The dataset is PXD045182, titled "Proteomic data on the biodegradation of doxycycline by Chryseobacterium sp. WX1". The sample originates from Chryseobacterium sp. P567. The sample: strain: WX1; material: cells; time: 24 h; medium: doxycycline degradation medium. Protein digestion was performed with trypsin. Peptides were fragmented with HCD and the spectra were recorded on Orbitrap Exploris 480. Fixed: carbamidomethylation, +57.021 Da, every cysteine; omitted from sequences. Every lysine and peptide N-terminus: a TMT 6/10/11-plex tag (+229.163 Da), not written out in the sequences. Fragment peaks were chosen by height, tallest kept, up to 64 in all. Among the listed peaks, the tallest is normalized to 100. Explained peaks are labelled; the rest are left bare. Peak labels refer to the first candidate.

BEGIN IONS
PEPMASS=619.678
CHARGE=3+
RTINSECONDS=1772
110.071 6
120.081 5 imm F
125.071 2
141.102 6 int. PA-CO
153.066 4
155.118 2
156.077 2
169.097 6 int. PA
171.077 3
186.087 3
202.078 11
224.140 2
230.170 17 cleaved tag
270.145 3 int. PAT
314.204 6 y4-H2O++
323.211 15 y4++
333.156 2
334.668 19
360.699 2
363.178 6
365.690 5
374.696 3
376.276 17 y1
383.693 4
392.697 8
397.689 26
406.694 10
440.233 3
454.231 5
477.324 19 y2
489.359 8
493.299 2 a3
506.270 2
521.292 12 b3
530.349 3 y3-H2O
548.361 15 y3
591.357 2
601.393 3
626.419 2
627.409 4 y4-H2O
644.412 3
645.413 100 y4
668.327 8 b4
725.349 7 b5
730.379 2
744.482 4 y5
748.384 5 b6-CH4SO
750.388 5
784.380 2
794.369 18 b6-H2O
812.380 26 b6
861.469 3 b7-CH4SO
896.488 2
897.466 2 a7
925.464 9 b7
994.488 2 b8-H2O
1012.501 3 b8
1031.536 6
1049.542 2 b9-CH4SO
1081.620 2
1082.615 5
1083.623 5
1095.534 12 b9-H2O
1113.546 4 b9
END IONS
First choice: GSFM(ox)GSLSTVPATK
Match confidence: 0.99
Modifications: oxidation on M4
Elemental formula: C76[13C]8H139N17[15N]2O25S
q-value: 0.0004
Observed mass: 1856.012 Da
Specificity: one end was not made by the enzyme
Residues the ladder does not order: G1-F3